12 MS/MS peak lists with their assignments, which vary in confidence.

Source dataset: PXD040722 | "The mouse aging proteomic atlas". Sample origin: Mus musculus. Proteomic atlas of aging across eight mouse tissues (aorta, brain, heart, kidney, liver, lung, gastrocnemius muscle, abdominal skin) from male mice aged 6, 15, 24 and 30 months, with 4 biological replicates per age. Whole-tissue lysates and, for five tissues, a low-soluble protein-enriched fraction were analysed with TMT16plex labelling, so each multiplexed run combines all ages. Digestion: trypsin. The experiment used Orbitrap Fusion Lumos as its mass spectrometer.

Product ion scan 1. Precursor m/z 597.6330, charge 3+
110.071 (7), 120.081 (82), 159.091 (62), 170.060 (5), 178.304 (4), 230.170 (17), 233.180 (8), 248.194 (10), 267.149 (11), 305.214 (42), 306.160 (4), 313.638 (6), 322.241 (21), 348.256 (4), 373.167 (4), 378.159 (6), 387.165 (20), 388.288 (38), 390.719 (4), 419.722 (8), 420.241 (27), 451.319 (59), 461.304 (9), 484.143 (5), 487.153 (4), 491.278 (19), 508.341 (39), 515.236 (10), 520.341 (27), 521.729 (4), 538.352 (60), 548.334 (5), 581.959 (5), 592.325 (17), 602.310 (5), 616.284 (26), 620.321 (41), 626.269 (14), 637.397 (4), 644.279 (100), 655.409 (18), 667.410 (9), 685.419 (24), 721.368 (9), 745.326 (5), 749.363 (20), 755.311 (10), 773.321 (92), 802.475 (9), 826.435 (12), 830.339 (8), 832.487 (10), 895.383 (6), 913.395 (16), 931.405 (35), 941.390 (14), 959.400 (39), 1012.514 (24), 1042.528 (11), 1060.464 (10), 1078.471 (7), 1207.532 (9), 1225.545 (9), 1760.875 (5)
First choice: [TMTpro]-DAEEWFFSK[TMTpro] with an aluminium ion in place of three protons (+23.958 Da); the site is not settled, 90%
Taxon: Mus musculus | Neutral mass: 1789.877 Da
Peak assignments: y(1) 451.319; y(2) 538.352; y(3) 685.419; y(4) 832.487; b(1) 420.241; b(2) 491.278; b(3) 644.279; b(4) 773.321; b(5) 959.400; y(2)-H2O 520.341; y(3)-H2O 667.410; b(3)-H2O 626.269; b(4)-H2O 755.311; b(5)-H2O 941.390; a(3) 616.284; a(4) 745.326; a(5) 931.405; immonium F 120.081; immonium W 159.091; intact tag 305.214

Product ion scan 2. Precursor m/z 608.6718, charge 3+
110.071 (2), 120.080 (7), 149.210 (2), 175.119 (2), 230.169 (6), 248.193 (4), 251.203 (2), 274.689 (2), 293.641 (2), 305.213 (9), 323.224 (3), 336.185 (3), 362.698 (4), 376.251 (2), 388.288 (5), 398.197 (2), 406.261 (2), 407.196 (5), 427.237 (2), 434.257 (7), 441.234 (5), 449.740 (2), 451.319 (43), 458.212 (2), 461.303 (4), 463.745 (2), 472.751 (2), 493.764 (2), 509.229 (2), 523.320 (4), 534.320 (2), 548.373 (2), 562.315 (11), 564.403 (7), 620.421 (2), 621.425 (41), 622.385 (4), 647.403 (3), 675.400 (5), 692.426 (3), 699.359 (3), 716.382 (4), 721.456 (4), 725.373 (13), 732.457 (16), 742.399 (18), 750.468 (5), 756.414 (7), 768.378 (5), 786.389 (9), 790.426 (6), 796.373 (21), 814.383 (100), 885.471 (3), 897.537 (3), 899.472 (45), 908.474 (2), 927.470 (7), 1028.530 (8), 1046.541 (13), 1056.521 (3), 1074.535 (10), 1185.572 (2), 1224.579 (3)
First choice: [TMTpro]-EQIDIFEGIK[TMTpro] + an aluminium ion in place of three protons (+23.958 Da) (site open), 90%
Taxon: Mus musculus | Neutral mass: 1822.994 Da
Peak assignments: y(1) 451.319; y(2) 564.403; y(3) 621.425; y(4) 750.468; y(5) 897.537; b(1) 434.257; b(2) 562.315; b(3) 675.400; b(4) 814.383; b(5) 927.470; b(6) 1074.535; y(4)-H2O 732.457; b(4)-H2O 796.373; b(6)-H2O 1056.521; b(7)-H2O 1185.572; a(1) 406.261; a(2) 534.320; a(3) 647.403; a(4) 786.389; a(5) 899.472; a(6) 1046.541; immonium F 120.080; intact tag 305.213

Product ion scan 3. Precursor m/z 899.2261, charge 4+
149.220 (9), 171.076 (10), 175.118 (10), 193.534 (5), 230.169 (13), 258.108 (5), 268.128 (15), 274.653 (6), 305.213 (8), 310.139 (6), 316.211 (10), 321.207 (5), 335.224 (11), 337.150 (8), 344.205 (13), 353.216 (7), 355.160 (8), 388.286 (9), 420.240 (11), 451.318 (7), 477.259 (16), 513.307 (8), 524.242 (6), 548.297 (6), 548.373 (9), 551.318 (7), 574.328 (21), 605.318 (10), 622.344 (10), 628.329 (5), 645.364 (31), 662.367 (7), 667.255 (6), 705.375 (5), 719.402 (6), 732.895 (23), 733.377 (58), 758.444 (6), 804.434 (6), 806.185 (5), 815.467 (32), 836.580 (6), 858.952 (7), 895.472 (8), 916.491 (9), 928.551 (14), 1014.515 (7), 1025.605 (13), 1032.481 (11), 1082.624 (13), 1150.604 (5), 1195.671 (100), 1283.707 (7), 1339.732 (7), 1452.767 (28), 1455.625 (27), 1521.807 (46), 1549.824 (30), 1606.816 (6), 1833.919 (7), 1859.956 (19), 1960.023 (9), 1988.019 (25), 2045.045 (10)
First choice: [TMTpro]-GDAGQP[Oxidation]GEK[TMTpro]GPP[Oxidation]GAQGPP[Oxidation]GSP[Oxidation]GPLGIAGLTGAR, 65%; [TMTpro]-GDAGQP[Oxidation]GEK[TMTpro]GP[Oxidation]PGAQGPP[Oxidation]GSP[Oxidation]GPLGIAGLTGAR, 5%; something unlisted, 30%
Neutral mass: 3592.875 Da
Peak assignments (first sequence): y(1) 175.118; y(6) 574.328; y(7) 645.364; y(8) 758.444; y(9) 815.467; y(10) 928.551; y(11) 1025.605; y(11)(2+) 513.307; y(12) 1082.624; y(13) 1195.671; y(15) 1339.732; y(16) 1452.767; y(17) 1549.824; b(2) 477.259; b(3) 548.297; b(4) 605.318; b(5) 733.377; b(8) 1032.481; b(9)(2+) 732.895; b(10) 1521.807; b(14) 1859.956; b(15) 1988.019; b(16) 2045.045; y(19)-H2O(2+) 858.952; b(16)-NH3(2+) 1014.515; a(15) 1960.023; int P[Oxidation]G 171.076; int P[Oxidation]GS 258.108; int GPP[Oxidation] 268.128; int PP[Oxidation]GS 355.160; int PP[Oxidation]GAQG 524.242; int P[Oxidation]GPLGI 551.318; intact tag 305.213

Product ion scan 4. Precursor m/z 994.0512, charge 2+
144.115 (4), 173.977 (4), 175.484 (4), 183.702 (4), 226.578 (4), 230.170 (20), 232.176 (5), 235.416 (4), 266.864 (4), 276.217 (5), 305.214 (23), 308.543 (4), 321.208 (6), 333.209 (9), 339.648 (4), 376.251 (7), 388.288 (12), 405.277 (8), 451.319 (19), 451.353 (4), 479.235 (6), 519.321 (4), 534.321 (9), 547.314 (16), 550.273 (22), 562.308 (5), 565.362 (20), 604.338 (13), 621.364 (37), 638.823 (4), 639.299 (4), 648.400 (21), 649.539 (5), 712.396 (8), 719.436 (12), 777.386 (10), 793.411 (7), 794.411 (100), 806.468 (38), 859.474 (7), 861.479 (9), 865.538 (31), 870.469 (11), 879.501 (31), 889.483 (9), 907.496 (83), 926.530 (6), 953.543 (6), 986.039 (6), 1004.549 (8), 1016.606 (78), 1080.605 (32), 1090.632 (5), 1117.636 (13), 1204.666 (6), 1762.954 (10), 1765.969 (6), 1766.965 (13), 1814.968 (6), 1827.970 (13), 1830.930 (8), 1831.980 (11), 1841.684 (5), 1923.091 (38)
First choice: [TMTpro]-QNGW[Trp->Kynurenin]LPISAM[Oxidation]NK[TMTpro], 90%
Bond coverage: 10 of 11 | Taxon: Mus musculus | Neutral mass: 1986.088 Da
Peak assignments: y(1) 451.319; y(2) 565.362; y(3) 712.396; y(5) 870.469; y(7) 1080.605; b(2) 547.314; b(3) 604.338; b(4) 794.411; b(5) 907.496; b(6) 1004.549; b(7) 1117.636; b(8) 1204.666; y(3)-CH4SO 648.400; y(4)-CH4SO 719.436; y(5)-CH4SO 806.468; y(7)-CH4SO 1016.606; b(4)-NH3 777.386; b(5)-H2O 889.483; a(1) 405.277; a(2) 519.321; a(5) 879.501; intact tag 305.214

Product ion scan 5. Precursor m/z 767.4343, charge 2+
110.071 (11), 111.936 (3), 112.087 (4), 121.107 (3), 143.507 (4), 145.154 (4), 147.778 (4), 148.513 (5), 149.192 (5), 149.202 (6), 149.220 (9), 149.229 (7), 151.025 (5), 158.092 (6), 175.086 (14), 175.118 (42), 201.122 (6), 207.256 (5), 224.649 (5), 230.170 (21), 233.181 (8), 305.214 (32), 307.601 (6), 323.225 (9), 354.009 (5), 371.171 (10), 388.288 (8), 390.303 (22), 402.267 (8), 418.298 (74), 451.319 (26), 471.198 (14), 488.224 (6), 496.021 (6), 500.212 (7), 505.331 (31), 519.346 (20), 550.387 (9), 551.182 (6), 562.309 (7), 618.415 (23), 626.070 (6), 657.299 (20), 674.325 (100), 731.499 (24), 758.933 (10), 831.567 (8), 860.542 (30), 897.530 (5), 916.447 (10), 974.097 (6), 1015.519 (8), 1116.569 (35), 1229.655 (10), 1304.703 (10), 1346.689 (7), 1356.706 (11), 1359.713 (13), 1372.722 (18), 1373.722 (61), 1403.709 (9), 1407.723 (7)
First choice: [TMTpro]-LTVIEPAW[Oxidation]ER, 40%; [TMTpro]-LTVIEP[Oxidation]AWER, 30%; something unlisted, 30%
Neutral mass: 1532.854 Da
Peak assignments (first sequence): y(1) 175.118; y(5) 674.325; y(7) 916.447; y(8) 1015.519; y(9) 1116.569; b(1) 418.298; b(2) 519.346; b(3) 618.415; b(4) 731.499; b(5) 860.542; y(1)-NH3 158.092; y(3)-H2O 488.224; y(5)-NH3 657.299; a(1) 390.303; int TV 201.122; int PAW[Oxidation] 371.171; int EPAW[Oxidation] 500.212; immonium R-NH3 112.087; intact tag 305.214

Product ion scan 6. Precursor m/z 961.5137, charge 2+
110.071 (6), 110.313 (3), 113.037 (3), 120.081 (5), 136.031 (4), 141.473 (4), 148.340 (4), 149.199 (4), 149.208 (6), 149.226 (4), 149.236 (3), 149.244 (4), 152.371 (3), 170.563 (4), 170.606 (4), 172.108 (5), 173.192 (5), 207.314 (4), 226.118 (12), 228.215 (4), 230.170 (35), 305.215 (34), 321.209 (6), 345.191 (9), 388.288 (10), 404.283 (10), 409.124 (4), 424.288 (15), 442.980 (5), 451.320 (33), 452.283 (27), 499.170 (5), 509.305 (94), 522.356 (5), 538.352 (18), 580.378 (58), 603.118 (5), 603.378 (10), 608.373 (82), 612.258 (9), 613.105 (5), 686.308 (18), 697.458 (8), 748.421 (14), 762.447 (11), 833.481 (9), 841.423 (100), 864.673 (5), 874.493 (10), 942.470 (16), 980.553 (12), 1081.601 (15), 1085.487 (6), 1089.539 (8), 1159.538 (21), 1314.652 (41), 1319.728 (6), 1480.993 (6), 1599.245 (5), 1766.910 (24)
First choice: [+304.2071]-FGVPGAFTPGC[+45.9877]SK[+304.2071], 90%
Taxon: Mus musculus | Neutral mass: 1921.013 Da
Peak assignments: y(1) 451.320; y(2) 538.352; y(5) 841.423; y(6) 942.470; y(7) 1089.539; y(10) 1314.652; b(1) 452.283; b(2) 509.305; b(3) 608.373; b(5) 762.447; b(6) 833.481; b(7) 980.553; b(8) 1081.601; a(1) 424.288; a(3) 580.378; int PGA 226.118; immonium F 120.081; intact tag 305.215

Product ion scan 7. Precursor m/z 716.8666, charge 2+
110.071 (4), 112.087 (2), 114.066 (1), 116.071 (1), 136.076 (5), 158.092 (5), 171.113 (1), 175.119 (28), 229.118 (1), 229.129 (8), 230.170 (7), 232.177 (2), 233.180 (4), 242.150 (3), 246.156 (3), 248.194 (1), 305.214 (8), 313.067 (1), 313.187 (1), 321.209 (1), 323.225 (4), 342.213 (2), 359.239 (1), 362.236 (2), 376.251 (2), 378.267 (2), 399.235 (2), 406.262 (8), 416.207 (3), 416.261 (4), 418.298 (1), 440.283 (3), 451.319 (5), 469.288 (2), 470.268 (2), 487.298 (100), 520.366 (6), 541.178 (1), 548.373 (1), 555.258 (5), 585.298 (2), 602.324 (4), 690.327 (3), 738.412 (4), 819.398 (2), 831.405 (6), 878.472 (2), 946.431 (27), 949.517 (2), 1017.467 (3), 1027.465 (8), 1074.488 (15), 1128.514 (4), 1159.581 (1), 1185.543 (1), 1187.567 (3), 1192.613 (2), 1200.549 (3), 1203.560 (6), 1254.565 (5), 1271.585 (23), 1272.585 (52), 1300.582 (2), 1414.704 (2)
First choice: [+304.2071]-TC[+45.9877]YLDAGLAR, 90%
Taxon: Mus musculus | Neutral mass: 1431.719 Da
Peak assignments: y(1) 175.119; y(2) 246.156; y(3) 359.239; y(4) 416.261; y(5) 487.298; y(6) 602.324; y(8) 878.472; y(9) 1027.465; b(1) 406.262; b(2) 555.258; b(4) 831.405; b(5) 946.431; b(6) 1017.467; b(7) 1074.488; b(8) 1187.567; y(1)-NH3 158.092; y(2)-NH3 229.129; y(3)-NH3 342.213; y(4)-NH3 399.235; y(5)-NH3 470.268; y(6)-NH3 585.298; a(1) 378.267; a(3) 690.327; a(8) 1159.581; int GL 171.113; int LD 229.118; int AGL 242.150; int C[+45.9877]Y 313.067; int AGLA 313.187; int C[+45.9877]YLD 541.178; immonium R-NH3 112.087; immonium Y 136.076; intact tag 305.214

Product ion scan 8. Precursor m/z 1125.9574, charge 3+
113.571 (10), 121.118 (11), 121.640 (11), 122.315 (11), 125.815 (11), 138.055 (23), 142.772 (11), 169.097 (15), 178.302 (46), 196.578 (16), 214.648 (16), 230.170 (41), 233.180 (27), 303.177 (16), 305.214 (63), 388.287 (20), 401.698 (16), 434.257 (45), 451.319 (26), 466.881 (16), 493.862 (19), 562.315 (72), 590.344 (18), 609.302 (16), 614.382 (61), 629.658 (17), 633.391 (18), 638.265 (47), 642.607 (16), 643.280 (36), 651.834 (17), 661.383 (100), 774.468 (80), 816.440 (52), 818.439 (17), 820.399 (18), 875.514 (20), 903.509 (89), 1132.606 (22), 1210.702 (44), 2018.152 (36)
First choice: [TMTpro]-EQVLEPMLN[Deamidated]GTDK[TMTpro]TPALISDYK[TMTpro], 90%
Bond coverage: 9 of 21 | Taxon: Mus musculus | Neutral mass: 3374.850 Da
Peak assignments: y(1) 451.319; y(2) 614.382; y(4) 816.440; y(8) 1210.702; b(1) 434.257; b(2) 562.315; b(3) 661.383; b(4) 774.468; b(5) 903.509; a(3) 633.391; a(5) 875.514; int PA 169.097; intact tag 305.214

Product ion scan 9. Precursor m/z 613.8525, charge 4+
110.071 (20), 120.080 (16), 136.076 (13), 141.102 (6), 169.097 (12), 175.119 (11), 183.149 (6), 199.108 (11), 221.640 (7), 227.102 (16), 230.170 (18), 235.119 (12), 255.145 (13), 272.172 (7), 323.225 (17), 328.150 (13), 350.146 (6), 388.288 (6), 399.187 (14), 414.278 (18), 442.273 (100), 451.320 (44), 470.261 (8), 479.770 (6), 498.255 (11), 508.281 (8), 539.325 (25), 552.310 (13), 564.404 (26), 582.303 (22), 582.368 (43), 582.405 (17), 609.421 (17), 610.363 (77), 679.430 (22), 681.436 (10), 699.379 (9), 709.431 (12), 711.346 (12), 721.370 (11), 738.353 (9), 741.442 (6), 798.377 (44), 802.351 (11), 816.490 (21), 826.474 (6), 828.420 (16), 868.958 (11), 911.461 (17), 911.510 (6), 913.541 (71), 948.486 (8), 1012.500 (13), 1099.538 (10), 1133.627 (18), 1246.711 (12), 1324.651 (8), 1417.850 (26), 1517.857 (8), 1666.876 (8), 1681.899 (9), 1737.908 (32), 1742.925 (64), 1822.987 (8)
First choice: [TMTpro]-HPAVPETAVIGYPHDIK[TMTpro], 99%
Bond coverage: 12 of 16 | Taxon: Mus musculus | Neutral mass: 2451.381 Da
Peak assignments: y(1) 451.320; y(2) 564.404; y(3) 679.430; y(4) 816.490; y(5) 913.541; y(7) 1133.627; y(8) 1246.711; y(11) 1517.857; b(1) 442.273; b(1)(2+) 221.640; b(2) 539.325; b(3) 610.363; b(4) 709.431; a(1) 414.278; a(3) 582.368; a(4) 681.436; int PA-CO 141.102; int PA 169.097; int PE-CO 199.108; int PE 227.102; int PH 235.119; int PET 328.150; int PHD 350.146; int PETA 399.187; int PETAV 498.255; immonium H 110.071; immonium Y 136.076

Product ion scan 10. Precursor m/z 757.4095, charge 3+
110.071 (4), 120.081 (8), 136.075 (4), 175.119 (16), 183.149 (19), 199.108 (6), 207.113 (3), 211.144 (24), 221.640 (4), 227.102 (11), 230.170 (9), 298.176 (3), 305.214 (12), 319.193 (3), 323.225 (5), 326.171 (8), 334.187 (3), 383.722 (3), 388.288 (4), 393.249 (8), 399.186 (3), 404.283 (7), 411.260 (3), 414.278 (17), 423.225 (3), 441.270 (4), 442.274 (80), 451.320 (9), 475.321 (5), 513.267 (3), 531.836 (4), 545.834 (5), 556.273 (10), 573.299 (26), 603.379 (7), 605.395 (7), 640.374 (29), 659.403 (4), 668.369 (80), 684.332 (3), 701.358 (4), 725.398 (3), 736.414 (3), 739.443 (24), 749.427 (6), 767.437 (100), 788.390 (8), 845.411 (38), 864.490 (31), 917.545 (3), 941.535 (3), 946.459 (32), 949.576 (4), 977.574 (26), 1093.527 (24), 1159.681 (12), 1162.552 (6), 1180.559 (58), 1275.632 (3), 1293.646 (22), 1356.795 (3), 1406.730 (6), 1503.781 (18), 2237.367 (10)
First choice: [TMTpro]-HPEVPLISFTGSQPTAER, 99%
Bond coverage: 13 of 17 | Taxon: Mus musculus | Neutral mass: 2269.207 Da
Peak assignments: y(1) 175.119; y(5) 573.299; y(6) 701.358; y(7) 788.390; y(8) 845.411; y(9) 946.459; y(10) 1093.527; y(11) 1180.559; y(12) 1293.646; y(13) 1406.730; y(14) 1503.781; b(1) 442.274; b(1)(2+) 221.640; b(3) 668.369; b(4) 767.437; b(5) 864.490; b(6) 977.574; b(7)(2+) 545.834; y(5)-NH3 556.273; y(6)-NH3 684.332; y(11)-H2O 1162.552; y(12)-H2O 1275.632; b(4)-H2O 749.427; b(8)-H2O 1159.681; a(1) 414.278; a(3) 640.374; a(4) 739.443; a(6) 949.576; int PL-CO 183.149; int PT 199.108; int PL 211.144; int PE 227.102; int PEV 326.171; int PTAE 399.186; int PLIS 411.260; int PEVP 423.225; immonium H 110.071; immonium F 120.081; intact tag 305.214

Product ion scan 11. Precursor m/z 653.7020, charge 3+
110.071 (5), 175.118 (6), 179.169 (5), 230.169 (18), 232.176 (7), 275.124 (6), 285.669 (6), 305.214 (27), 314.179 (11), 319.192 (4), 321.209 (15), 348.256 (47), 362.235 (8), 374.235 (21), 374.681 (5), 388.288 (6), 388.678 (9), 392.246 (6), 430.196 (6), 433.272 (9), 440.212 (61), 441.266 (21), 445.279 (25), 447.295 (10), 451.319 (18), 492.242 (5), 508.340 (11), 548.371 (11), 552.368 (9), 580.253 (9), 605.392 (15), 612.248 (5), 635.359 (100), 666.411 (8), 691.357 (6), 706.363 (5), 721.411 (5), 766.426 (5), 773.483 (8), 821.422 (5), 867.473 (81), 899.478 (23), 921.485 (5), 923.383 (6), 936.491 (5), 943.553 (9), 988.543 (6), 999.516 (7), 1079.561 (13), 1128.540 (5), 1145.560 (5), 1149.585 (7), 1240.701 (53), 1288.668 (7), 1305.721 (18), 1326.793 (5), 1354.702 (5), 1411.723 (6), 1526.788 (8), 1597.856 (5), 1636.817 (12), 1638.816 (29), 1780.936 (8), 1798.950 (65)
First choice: [TMTpro]-GPSGERGAP[Oxidation]GPAGPK[TMTpro], 40%; something unlisted, 60%
Neutral mass: 1958.084 Da
Peak assignments: y(1) 451.319; y(2) 548.371; y(3) 605.392; y(5) 773.483; y(7) 943.553; y(14) 1597.856; b(1) 362.235; b(12) 1354.702; b(13) 1411.723; b(13)(2+) 706.363; b(8)-NH3 999.516; intact tag 305.214

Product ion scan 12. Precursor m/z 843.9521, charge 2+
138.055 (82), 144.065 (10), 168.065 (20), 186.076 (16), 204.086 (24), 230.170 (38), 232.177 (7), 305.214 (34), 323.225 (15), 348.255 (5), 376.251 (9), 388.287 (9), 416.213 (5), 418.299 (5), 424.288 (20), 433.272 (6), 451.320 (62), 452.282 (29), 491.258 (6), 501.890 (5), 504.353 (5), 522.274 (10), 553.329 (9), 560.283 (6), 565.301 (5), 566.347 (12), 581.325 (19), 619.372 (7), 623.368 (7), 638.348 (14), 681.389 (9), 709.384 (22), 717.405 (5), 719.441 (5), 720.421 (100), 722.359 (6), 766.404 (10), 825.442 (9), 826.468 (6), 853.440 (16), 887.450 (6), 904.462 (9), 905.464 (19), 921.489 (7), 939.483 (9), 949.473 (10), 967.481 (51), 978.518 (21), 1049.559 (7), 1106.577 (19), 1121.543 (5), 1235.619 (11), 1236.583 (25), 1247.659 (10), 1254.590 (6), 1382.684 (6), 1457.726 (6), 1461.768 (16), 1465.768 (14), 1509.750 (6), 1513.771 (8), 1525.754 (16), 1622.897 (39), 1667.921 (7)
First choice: [TMTpro]-FEGAGSNPGDK[TMTpro], 99%
Bond coverage: 10 of 10 | Taxon: Mus musculus | Neutral mass: 1685.890 Da
Peak assignments: y(1) 451.320; y(2) 566.347; y(3) 623.368; y(4) 720.421; y(6) 921.489; y(7) 978.518; y(8) 1049.559; y(9) 1106.577; y(10) 1235.619; b(1) 452.282; b(2) 581.325; b(3) 638.348; b(4) 709.384; b(5) 766.404; b(6) 853.440; b(7) 967.481; b(10) 1236.583; y(6)-NH3 904.462; b(7)-H2O 949.473; a(1) 424.288; a(2) 553.329; a(4) 681.389; a(6) 825.442; a(7) 939.483; intact tag 305.214